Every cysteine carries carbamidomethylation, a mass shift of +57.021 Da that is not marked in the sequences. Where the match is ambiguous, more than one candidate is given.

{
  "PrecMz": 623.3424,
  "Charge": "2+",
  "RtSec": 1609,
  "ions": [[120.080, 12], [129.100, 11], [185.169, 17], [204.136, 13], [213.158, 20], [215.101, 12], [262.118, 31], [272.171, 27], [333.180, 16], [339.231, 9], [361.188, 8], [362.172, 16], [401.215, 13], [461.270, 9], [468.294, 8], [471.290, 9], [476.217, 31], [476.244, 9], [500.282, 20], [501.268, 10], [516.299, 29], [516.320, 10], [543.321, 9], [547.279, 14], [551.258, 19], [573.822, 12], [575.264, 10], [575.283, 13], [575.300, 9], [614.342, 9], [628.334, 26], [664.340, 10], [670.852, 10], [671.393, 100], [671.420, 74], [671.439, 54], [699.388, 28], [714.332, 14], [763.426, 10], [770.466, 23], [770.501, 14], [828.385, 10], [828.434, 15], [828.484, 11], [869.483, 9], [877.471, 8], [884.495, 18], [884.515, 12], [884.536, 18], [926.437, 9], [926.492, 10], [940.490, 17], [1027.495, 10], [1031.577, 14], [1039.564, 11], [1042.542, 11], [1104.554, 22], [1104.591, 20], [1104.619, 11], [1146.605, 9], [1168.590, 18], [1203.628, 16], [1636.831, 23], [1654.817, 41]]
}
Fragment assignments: 204.136 (y2+ +GK), 333.180 (y3+ +E), 461.270 (y4+ +K), 671.420 (y6+ +PI), 770.466 (y7+ +V), 884.515 (y8+ +N), 1031.577 (y9+ +F), 516.299 (y9++), 1146.605 (y10+ +D), 573.822 (y10++), 215.101 (b2+ +VD), 362.172 (b3+ +F), 476.217 (b4+ +N), 575.283 (b5+ +V), 1042.542 (b9+), 614.342 (prec-H2O++), 361.188 (int FNV), 120.080 (F immonium)
Candidate sequences:
1. VDFNVPIKEGK: confident, 99%
Modified residues: none
Molecular formula: C57H92N14O17
Calculated mass: 1244.6765 Da
Error: -5.0 ppm
Matched intensity: 28%
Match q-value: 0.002
Measured neutral mass: 1244.670 Da
Probably co-isolated: LVEGQHVYLEAQVEPR (3+, m/z 622.99): 272.171 (y2+), 401.215 (y3+), 500.282 (y4+), 664.340 (b6+), 1039.564 (b9+), 1654.817 (y14+)

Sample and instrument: Sample conditions: organism: Vespa mandarinia; material: venom sac (female wasp); extract: acetone-precipitated protein, SDS-PAGE in-gel tryptic digest. The digesting enzyme was trypsin. Spectra were acquired on TripleTOF 5600+.